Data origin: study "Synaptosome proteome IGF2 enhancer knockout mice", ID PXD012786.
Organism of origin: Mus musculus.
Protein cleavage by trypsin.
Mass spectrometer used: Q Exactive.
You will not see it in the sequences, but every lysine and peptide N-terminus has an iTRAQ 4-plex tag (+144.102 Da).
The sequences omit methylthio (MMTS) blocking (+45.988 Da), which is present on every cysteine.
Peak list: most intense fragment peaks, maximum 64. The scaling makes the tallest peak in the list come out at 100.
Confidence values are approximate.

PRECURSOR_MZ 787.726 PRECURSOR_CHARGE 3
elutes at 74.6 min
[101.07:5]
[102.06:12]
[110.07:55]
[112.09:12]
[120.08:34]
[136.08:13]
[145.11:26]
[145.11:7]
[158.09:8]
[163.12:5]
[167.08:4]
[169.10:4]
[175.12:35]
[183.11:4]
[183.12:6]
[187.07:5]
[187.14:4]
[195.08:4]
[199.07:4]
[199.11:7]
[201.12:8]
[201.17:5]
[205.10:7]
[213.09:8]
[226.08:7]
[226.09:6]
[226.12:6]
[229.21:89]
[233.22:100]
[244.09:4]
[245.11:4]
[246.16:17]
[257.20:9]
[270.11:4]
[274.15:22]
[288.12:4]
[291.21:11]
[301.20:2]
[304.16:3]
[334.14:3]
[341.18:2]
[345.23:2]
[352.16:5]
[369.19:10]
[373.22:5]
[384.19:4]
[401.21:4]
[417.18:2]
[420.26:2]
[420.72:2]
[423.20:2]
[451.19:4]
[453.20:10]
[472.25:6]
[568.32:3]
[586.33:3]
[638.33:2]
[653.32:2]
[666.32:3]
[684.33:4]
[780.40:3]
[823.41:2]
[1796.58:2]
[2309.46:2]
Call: EVFGETLNESRDPDRAPER (probable, 90%)
Intensity explained: 33%
Bond coverage: 7 of 18
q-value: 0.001
Protein match: BTB/POZ domain-containing protein KCTD16 (Kctd16, Q5DTY9)
Protein positions: 203-221
Taxon: Mus musculus
Residues the ladder does not order: F3-D12, P13-R15
Peak labels: Imm-E (102.06), Imm-R-NH3 (112.09), Imm-F (120.08), whole tag (145.11), y1-NH3 (158.09), y1 (175.12), a1 (246.16), int(GET-H2O) (270.11), b1 (274.15), int(GET) (288.12), y2 (304.16), int(FGE) (334.14), a2 (345.23), int(RDP) (369.19), b2 (373.22), y3-NH3 (384.19), y3 (401.21), y7²⁺ (420.72), y4 (472.25), int(PDRAPE) (666.32), y7-NH3 (823.41)